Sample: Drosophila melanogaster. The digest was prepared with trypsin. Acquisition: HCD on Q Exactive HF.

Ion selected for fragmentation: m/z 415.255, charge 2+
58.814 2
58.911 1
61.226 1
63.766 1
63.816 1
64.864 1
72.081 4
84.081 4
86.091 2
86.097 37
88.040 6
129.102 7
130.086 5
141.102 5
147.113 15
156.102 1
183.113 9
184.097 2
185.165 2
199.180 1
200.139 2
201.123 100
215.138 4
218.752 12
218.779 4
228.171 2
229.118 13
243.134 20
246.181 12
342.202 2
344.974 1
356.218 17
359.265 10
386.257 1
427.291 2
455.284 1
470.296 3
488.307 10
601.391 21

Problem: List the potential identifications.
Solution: DLLELVK
Match confidence: almost certain
Alternative assignments: -

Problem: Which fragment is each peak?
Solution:
147.11	y1
246.18	y2
359.27	y3
488.31	y4
601.39	y5
229.12	b2
342.20	b3
129.10	y1-H2O
130.09	y1-NH3
228.17	y2-H2O
470.30	y4-H2O
88.04	a1
201.12	a2
215.14	internal-LE-CO
243.13	internal-LE
356.22	internal-LLE
455.28	internal-LELV
72.08	imm(V)
84.08	imm(K-NH3)
86.10	imm(L/I)

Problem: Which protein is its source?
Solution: Calbindin-32 (Cbp53E, P41044), residues 255 to 261.